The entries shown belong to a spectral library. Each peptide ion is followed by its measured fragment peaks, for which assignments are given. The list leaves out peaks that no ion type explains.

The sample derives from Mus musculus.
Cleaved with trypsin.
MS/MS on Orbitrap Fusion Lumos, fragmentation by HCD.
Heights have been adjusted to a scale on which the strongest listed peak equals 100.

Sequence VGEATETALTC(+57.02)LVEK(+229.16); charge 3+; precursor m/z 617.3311
133.043 15 imm(C(cam))
157.097 6 b2
173.092 4 internal-AT
187.071 4 internal-GE
213.087 3 internal-TE-H2O
230.170 17 whole tag
231.097 3 internal-TE
246.127 8 internal-C(+57.02)L-CO
258.108 6 internal-GEA
262.086 5 internal-TC(+57.02)
274.122 4 internal-C(+57.02)L
286.140 5 b3
375.170 3 internal-LTC(+57.02)
376.276 62 y1
403.182 3 internal-ATET
440.215 4 b5-H2O
487.308 9 y2-H2O
505.319 100 y2
604.387 59 y3
670.305 5 b7-H2O
717.471 17 y4
741.341 12 b8-H2O
759.352 10 b8
877.501 7 y5
878.504 7 y5 isotope
955.472 4 b10-H2O
978.550 4 y6
Certainty: very strong, 99%

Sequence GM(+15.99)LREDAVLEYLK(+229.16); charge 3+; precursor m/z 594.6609
136.076 45 imm(Y)
215.139 7 internal-LE-CO
230.170 18 whole tag
243.134 10 internal-LE
376.276 100 y1
489.360 67 y2
652.423 42 y3
654.321 17 b6-CH4SO
718.318 16 b6
725.358 16 b7-CH4SO
763.455 7 y4-H2O
781.465 21 y4
789.356 32 b7
824.426 22 b8-CH4SO
860.429 15 a8
888.424 37 b8
894.549 5 y5
937.509 6 b9-CH4SO
973.513 5 a9
974.516 5 a9 isotope
1001.508 8 b9
1002.510 10 b9 isotope
1066.552 15 b10-CH4SO
1067.555 19 b10-CH4SO isotope
1130.550 10 b10
Certainty: very strong, 99%